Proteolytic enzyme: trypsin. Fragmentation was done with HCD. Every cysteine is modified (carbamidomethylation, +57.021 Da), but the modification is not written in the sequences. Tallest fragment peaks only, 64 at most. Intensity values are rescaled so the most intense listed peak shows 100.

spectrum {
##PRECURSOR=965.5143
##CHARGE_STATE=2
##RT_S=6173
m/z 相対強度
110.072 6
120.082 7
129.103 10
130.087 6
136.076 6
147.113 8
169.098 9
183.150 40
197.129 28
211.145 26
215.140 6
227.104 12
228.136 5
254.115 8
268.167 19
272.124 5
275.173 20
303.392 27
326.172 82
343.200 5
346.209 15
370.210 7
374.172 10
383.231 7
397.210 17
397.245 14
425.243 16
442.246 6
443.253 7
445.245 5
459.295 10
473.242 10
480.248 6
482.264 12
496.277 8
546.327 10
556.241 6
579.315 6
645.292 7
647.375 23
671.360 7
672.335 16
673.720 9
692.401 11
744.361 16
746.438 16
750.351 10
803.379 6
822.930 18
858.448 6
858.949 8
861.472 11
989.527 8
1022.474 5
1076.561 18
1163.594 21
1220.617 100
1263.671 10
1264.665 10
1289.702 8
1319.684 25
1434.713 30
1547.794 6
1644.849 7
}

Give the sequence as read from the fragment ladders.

Neutral precursor mass: 1929.014 Da, from m/z 965.5143 at charge 2+.

The y ions, taken from the C-terminus, build up from water plus a proton (19.018):
y1 147.113: +128.095 = K
y 275.173: +128.060 = possibly Q, or A + G
y 346.209: +71.036 = A
y 459.295: +113.086 = L/I
y 546.327: +87.032 = S
y 647.375: +101.048 = T
y 746.438: +99.063 = V
y 861.472: +115.034 = D
y 989.527: +128.055 = Q
y 1076.561: +87.034 = S
y 1163.594: +87.033 = S
y 1220.617: +57.023 = G
y 1319.684: +99.067 = V
y 1434.713: +115.029 = D
y 1547.794: +113.081 = L/I
y 1644.849: +97.055 = P
End of the y ladder to MH+: 285.17 = an unresolved gap

Take a proton (1.007) as the start and read the b series from the N-terminus:
b2 215.140: +214.133 = possibly L/I + T
b4 383.231: +168.091 = possibly A + P

Across the two ladders, b 215.140 to the complement of y 1644.849: 71.04 = A

The steps fix [214.133 Da]APLDVGSSQDVTSLA[128.060 Da]K, where a mass stands for residues that they leave open. Each L may be isoleucine.

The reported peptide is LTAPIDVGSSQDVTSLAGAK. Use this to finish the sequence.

214.133 Da is LT, whose residues add up to 214.132.
128.060 Da is GA, whose residues add up to 128.059.
Total: 1929.005 Da calculated, 1929.014 Da from the precursor.

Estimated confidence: very high
Peak assignments: y1-H2O = 129.103, y1-NH3 = 130.087, y1 = 147.113, internal AP = 169.098, internal PI-CO = 183.150, b2-H2O = 197.129, internal PI = 211.145, b2 = 215.140, b3-H2O = 268.167, internal DVG = 272.124, y3 = 275.173, internal PID = 326.172, y4 = 346.209, b4 = 383.231, internal APID = 397.210, internal PIDV = 425.243, y5 = 459.295, internal PIDVG = 482.264, y6 = 546.327, y7 = 647.375, b7-H2O = 692.401, y8 = 746.438, y17++ = 822.930, y18++ = 858.448, y18++ M+1 = 858.949, y9 = 861.472, y10 = 989.527, y11 = 1076.561, y12 = 1163.594, y13 = 1220.617, y14 = 1319.684, y15 = 1434.713, y16 = 1547.794, y17 = 1644.849